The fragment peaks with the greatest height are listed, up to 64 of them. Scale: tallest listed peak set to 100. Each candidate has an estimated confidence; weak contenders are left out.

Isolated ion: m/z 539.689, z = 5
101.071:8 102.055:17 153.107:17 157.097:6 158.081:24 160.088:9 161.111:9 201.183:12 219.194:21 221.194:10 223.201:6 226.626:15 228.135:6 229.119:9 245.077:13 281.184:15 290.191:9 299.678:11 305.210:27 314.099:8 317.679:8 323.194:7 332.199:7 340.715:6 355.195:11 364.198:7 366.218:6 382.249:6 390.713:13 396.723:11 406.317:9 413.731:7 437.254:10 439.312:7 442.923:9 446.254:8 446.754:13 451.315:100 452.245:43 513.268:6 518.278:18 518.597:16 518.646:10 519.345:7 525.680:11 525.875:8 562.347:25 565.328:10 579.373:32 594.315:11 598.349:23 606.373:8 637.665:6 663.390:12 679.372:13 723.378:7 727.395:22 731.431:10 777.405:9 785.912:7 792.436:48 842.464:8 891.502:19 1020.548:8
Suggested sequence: (itraq8)-M(ox)LNTNK(itraq8)EDLDESTQK(itraq8) - 99%
PTMs: an iTRAQ 8-plex tag on the N-terminus, oxidation on M1, an iTRAQ 8-plex tag on K6 and an iTRAQ 8-plex tag on K15; Elemental formula: C92[13C]21H192N29[15N]3O40S; Theoretical neutral mass: 2693.4310 Da; Intensity explained: 37%; Protein: NAD(P)-binding domain-containing protein (PHATRDRAFT_47152, B7G2N7); Protein positions: 415-429; Taxon: Phaeodactylum tricornutum; Precursor neutral mass: 2693.409 Da; Order taken from the database: T4-D8, D10-S12
Ions assigned: 101.071 imm Q, 102.055 imm E, 290.191 y2²⁺, 305.210 tag ion, 332.199 y3-NH3²⁺, 340.715 y3²⁺, 451.315 y1, 452.245 b1, 562.347 y2-NH3, 565.328 b2, 579.373 y2, 663.390 y3-NH3, 679.372 b3, 777.405 b8-NH3²⁺, 785.912 b8²⁺, 842.464 b9²⁺

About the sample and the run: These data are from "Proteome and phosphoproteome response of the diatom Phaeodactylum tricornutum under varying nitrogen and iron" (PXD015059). Sample source (organism): Phaeodactylum tricornutum. The diatom Phaeodactylum tricornutum was grown under varying iron levels over a diel cycle, or under short-term nitrogen changes with different nitrogen sources. The proteome and phosphoproteome were profiled with iTRAQ labelling to find phosphorylation changes tied to nutrient status. Experimental condition: material: cells. Protease: trypsin. Which instrument? LTQ Orbitrap Velos.